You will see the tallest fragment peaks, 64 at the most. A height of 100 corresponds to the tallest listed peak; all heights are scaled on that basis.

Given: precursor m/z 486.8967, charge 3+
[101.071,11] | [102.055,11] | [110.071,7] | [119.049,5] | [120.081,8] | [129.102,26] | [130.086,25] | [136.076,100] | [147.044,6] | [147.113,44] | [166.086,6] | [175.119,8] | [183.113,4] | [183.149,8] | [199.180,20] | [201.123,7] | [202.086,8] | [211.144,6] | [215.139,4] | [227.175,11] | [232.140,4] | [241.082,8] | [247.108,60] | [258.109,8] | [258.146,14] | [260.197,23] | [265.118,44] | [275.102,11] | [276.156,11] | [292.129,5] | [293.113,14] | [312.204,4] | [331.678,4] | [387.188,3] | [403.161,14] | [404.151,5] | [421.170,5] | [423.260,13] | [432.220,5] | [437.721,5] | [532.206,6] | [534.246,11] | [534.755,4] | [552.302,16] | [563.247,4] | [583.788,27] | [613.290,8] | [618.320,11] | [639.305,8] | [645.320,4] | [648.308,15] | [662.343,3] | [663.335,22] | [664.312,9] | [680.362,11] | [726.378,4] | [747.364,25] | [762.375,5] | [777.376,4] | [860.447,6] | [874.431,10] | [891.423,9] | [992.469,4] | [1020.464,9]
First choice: YEVFRTEEEEK [firm]
Formula: C64H95N15O24 | Precursor mass error: +0.6 ppm | Bonds covered: 5 of 10 | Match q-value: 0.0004 | Observed mass: 1457.668 Da | Residues whose order the peaks leave open: V3-E7
Peak annotations:
102.06  E immonium
120.08  F immonium
129.10  y1-H2O
130.09  y1-NH3
136.08  Y immonium
147.11  y1
258.15  y2-H2O
265.12  a2
275.10  b2-H2O
276.16  y2
293.11  b2
387.19  y3-H2O
534.25  y4
583.79  y9 2+
639.31  y10-H2O 2+
648.31  y10 2+
Likely interfering peptide: ILESVAEGR (2+), giving y1 175.12, b2 227.18, y2 232.14, y4 432.22, y6 618.32, y7 747.36, y8 860.45

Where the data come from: Organisms in this study: Homo sapiens and Mus musculus. The sample: material: pancreatic islets. The digesting enzyme was trypsin. Acquired on Q Exactive with HCD.